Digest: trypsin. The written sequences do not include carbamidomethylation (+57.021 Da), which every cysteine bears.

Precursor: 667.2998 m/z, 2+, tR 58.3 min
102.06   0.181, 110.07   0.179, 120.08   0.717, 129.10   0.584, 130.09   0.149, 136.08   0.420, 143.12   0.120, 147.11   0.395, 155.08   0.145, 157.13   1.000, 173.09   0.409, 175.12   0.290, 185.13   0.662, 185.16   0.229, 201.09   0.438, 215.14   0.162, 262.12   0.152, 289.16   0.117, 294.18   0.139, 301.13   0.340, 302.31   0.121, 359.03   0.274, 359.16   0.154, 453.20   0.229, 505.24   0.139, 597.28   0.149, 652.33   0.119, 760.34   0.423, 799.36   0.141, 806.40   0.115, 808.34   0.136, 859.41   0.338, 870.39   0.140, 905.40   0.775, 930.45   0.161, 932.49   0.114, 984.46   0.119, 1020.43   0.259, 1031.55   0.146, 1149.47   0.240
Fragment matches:
imm E 102.06
y1-H2O 129.10
y1-NH3 130.09
y1 147.11
a2 157.13
b2 185.13
y8²⁺ 453.20
y4 505.24
y7 808.34
y8 905.40
y9 1020.43
y10 1149.47
Interpretation: ALEDPSSEWGDK (almost certain, 99%)
Elemental formula: C57H84N14O23 | Monoisotopic mass: 1332.5834 Da | Bonds covered: 6 of 11 | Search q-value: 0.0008 | Neutral mass: 1332.585 Da